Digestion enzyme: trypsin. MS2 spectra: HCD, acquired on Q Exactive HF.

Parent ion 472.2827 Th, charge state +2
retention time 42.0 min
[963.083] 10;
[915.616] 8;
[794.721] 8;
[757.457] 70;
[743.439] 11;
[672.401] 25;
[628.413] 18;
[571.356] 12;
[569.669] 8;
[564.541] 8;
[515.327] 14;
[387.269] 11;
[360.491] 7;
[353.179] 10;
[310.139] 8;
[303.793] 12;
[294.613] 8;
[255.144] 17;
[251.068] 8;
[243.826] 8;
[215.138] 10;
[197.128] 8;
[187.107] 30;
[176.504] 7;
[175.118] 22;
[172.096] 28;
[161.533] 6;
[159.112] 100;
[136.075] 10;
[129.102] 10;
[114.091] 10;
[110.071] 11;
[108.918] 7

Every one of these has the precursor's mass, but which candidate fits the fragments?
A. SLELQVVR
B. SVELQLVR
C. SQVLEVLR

Answer B: SVELQLVR.

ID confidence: 0.99
What each peak is:
a2 159.112
y1 175.118
b2 187.107
y3 387.269
y4 515.327
y5 628.413
y6 757.457